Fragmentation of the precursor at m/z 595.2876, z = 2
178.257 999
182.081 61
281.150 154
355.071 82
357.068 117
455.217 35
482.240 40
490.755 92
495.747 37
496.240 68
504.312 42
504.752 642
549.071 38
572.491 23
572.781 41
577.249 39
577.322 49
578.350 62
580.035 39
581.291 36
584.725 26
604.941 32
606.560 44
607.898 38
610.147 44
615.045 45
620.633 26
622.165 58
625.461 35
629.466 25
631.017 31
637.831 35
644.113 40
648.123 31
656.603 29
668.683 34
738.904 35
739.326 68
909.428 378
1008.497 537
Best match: YHFYQGLVY
Estimated confidence: fairly high
Lower-ranked matches: nothing close
Molecular formula: C60H76N12O14
Mass error: +0.2 ppm
Bond coverage: 3 of 8
Protein: E3 ubiquitin-protein ligase HUWE1 (HUWE1, Q7Z6Z7)
Residues: 4151-4159
Taxon: Homo sapiens
Measured neutral mass: 1188.561 Da
Fragment assignments: {"182.081": "y1", "281.150": "y2", "739.326": "b5", "909.428": "b7", "455.217": "b7++", "1008.497": "b8", "504.752": "b8++", "495.747": "b8-H2O++", "496.240": "b8-NH3++"}

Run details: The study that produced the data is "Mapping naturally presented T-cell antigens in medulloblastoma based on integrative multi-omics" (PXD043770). The sample material stems from Homo sapiens. Recorded for this sample: material: brain tumor tissue; clinical group: medulloblastoma; extract: HLA class I immunoprecipitation (W6/32). Protease: none. Which instrument and fragmentation? Orbitrap Fusion Lumos and CID.